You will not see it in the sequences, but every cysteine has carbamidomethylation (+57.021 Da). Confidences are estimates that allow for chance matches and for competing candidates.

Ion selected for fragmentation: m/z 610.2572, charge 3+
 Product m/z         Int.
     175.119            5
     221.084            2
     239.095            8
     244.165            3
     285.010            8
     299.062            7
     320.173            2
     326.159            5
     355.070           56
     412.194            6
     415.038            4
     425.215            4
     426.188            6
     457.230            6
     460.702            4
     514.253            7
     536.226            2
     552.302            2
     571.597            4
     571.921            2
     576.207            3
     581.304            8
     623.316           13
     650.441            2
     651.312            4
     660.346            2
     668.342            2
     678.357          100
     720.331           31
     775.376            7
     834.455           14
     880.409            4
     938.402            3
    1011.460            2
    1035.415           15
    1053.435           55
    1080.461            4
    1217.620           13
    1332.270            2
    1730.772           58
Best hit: RYHGHS(+79.97)MSDPGVSYR
Estimated confidence: 0.99
Runners-up: nothing close
Chemical formula: C74H110N25O26PS
Theoretical neutral mass: 1827.7512 Da
Mass error: -0.8 ppm
Share of listed intensity explained: 55%
Measured neutral mass: 1827.750 Da
Matched peaks: 175.119 y1; 320.173 b2; 326.159 b5^2; 425.215 y3; 426.188 b7-H3PO4^2; 457.230 b3; 514.253 b4; 576.207 b9^2; 581.304 y5; 623.316 a5; 651.312 b5; 660.346 y6-H2O; 678.357 y6; 720.331 b6-H3PO4; 775.376 y7-H2O; 880.409 y8; 938.402 b8-H3PO4; 1011.460 y9; 1053.435 b9-H3PO4

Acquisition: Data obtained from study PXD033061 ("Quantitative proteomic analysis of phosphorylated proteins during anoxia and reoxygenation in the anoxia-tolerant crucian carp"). Material from Carassius carassius was analysed. Sample details: material: brain; extract: phosphopeptides (TiO2 enrichment). Digestion of the proteins employed trypsin. Measured on Q Exactive.